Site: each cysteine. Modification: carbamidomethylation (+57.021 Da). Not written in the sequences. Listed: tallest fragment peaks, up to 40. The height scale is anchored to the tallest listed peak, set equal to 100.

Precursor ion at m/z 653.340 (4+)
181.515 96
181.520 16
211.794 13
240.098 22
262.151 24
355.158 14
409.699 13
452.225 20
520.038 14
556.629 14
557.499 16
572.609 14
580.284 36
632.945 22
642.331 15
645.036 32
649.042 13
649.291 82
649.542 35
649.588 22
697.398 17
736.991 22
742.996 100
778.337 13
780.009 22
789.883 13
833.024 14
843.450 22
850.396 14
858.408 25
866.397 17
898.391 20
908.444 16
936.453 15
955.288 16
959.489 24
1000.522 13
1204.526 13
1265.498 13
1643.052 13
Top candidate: LRTPGTAVVHDREIEGGELQYNR - 90%
PTMs: none | Formula: C111H180N36O37 | Calculated mass: 2609.3310 Da | Bond coverage: 7 of 22 | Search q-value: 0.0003 | From protein: Uncharacterized protein (CHLRE_05g238260v5, A0A2K3DSY9) | Position in protein: 466-488 | Protein's organism: Chlamydomonas reinhardtii | Order not fixed by the main ion series: L1-A7, D11-E15, G16-E18, Y21-R23
Peak labels: y3 at 452.225, y4 at 580.284, y8 at 936.453, y13²⁺ at 789.883, y14²⁺ at 858.408, y14³⁺ at 572.609, b7 at 697.398, b18²⁺ at 959.489

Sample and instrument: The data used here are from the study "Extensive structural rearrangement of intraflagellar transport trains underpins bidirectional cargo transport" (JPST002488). Source species: Chlamydomonas reinhardtii. The sample: strain: CC-4422 (dhc1b-3, mt+); genotype: dhc1b-3 temperature-sensitive dynein-2 heavy chain mutant; material: cilia; treatment: 34 °C for 10 hours, in situ DSSO cross-linking; medium: Tris-acetate-phosphate (TAP); extract: DSSO cross-linked peptides, size exclusion chromatography fraction; fraction: SEC C4. Proteins were cut into peptides with trypsin. Measurements were performed with Orbitrap Eclipse as the instrument.